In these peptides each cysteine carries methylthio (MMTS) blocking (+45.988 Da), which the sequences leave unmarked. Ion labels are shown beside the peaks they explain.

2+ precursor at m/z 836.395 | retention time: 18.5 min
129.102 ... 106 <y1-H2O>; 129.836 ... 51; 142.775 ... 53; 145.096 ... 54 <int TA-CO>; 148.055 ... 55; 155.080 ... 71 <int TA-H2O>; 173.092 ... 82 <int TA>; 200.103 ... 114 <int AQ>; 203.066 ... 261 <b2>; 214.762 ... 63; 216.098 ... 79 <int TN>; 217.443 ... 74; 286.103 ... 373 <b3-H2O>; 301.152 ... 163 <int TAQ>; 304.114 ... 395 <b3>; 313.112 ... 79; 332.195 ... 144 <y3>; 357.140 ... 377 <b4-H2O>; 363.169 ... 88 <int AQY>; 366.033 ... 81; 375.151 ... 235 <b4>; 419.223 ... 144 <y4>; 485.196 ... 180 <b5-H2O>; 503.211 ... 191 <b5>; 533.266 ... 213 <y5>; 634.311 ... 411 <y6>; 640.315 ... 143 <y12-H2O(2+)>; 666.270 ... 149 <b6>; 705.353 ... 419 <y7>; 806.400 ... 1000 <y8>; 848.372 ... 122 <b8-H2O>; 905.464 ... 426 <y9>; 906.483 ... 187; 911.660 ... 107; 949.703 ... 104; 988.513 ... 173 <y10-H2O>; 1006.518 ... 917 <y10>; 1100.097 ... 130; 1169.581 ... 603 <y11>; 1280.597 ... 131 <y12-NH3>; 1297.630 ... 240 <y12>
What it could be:
1. SDTAQYTVTATNSQGK (confidence 99%)
Formula: C68H110N20O29
Theoretical neutral mass: 1670.7748 Da
Matched intensity: 89%
Protein's organism: Diaphorina citri
Stretches of unproven order: S1-D2, Q14-K16

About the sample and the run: The analysed material came from Diaphorina citri. Protease: trypsin. Note that the instrument was Q Exactive.